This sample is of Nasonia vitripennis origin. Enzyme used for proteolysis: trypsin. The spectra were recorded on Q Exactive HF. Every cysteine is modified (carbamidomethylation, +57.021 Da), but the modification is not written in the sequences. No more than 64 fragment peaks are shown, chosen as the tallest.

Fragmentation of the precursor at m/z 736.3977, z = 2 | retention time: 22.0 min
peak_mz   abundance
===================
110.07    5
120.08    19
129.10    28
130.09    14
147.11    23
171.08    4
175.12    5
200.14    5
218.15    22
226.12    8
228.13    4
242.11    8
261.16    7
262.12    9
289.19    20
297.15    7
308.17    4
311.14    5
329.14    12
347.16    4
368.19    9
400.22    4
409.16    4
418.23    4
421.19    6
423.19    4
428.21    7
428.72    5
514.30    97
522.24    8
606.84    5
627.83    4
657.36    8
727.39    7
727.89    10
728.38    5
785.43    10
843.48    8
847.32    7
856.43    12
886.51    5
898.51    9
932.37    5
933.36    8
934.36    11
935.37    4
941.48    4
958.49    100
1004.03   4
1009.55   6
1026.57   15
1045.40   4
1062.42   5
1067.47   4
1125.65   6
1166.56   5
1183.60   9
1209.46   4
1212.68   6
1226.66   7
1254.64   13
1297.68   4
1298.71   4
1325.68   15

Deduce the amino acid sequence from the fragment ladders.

Precursor record: m/z 736.3977 | charge 2+ | neutral mass 1470.781 Da.

From the C-terminus, the y series, with water plus one proton (19.018) as its origin:
y1 147.11: +128.09 = K
y2 218.15: +71.04 = A
y3 289.19: +71.04 = A
y5 514.30: +225.11 = a gap, perhaps P + Q
y7 785.43: +271.13 = a gap, perhaps D + R
y8 898.51: +113.08 = L/I
y9 1026.57: +128.06 = Q
y10 1125.65: +99.08 = V
y11 1212.68: +87.03 = S
Between the last y ion and the whole peptide (MH+): 259.11 = a gap, perhaps C(+57.02) + V, or M + Q

Series: b; read from: N-terminus; start: a proton (1.007):
b? 347.16: +346.15 = residues not identified by this step
b? 843.48: +496.32 = residues not identified by this step
b? 958.49: +115.01 = D
b? 1183.60: +225.11 = a gap, perhaps P + Q
b? 1254.64: +71.04 = A
b? 1325.68: +71.04 = A
Last b -> MH+ - H2O (whole peptide): 128.10 = K

b 843.48 plus y 785.43 differs from the neutral mass plus two protons by 156.11 = R

What the steps support is {259.11}SVQLRD{225.11}AAK; they leave the rest open. Each L may be isoleucine.

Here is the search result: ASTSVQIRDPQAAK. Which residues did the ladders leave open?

- AST: calculated 259.117, observed 259.11
- PQ: calculated 225.111, observed 225.11
Its calculated mass is 1470.779 Da, and the precursor gives 1470.781.

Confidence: 0.99
Annotation: 958.49 = b9+, 514.30 = y5+, 129.10 = y1-H2O+, 147.11 = y1+, 218.15 = y2+, 289.19 = y3+, 1026.57 = y9+, 1325.68 = b13+, 130.09 = y1-NH3+, 1254.64 = b12+, 329.14 = b4-H2O+, 785.43 = y7+, 727.89 = prec-NH3++, 1183.60 = b11+, 898.51 = y8+, 368.19 = internal-PQAA, 226.12 = internal-PQ, 242.11 = b3-H2O+, 657.36 = y12++, 843.48 = b8+, 727.39 = prec-H2O++, 428.21 = b5-H2O+, 297.15 = internal-PQA, 1212.68 = y11+, 1009.55 = y9-NH3+, 1125.65 = y10+, 200.14 = y2-H2O+, 606.84 = y11++, 1166.56 = b11-NH3+, 400.22 = y4-NH3+, 228.13 = internal-VQ, 1297.68 = a13+, 347.16 = b4+, 627.83 = b12++, 941.48 = b9-NH3+